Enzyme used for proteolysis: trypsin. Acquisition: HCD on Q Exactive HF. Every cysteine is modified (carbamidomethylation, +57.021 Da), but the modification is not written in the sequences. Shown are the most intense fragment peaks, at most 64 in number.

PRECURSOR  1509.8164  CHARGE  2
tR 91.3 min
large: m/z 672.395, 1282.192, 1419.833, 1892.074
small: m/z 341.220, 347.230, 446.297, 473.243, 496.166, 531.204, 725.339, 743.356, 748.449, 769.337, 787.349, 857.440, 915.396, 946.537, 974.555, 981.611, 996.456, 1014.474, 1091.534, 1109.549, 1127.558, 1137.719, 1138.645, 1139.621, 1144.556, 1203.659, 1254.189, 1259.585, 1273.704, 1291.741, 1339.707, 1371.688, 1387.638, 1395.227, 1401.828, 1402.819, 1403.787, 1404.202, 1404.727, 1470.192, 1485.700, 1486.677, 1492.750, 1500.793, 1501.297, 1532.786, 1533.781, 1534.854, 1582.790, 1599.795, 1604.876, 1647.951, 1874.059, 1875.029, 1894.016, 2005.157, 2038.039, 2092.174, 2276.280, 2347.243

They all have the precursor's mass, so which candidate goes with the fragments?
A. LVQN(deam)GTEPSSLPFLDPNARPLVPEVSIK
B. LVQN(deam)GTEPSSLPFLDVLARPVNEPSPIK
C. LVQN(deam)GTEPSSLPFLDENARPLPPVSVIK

Answer: A

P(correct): 0.95
Labelled peaks: [(347.230, "y3"), (446.297, "y4"), (672.395, "y6"), (981.611, "y9"), (1137.719, "y10"), (1419.833, "y13"), (1534.854, "y14"), (1647.951, "y15"), (1892.074, "y17"), (946.537, "y17++"), (2005.157, "y18"), (2092.174, "y19"), (2276.280, "y21"), (1138.645, "y21++"), (1282.192, "y24++"), (1339.707, "y25++"), (341.220, "b3"), (743.356, "b7"), (1014.474, "b10"), (1127.558, "b11"), (1371.688, "b13"), (1599.795, "b15"), (2038.039, "b19"), (2347.243, "b22"), (1401.828, "y13-H2O"), (1402.819, "y13-NH3"), (1874.059, "y17-H2O"), (1875.029, "y17-NH3"), (1273.704, "y24-NH3++"), (1395.227, "y26-NH3++"), (725.339, "b7-H2O"), (996.456, "b10-H2O"), (1109.549, "b11-H2O"), (1582.790, "b15-NH3"), (1500.793, "precursor-H2O++"), (1501.297, "precursor-NH3++"), (473.243, "internal PFLD")]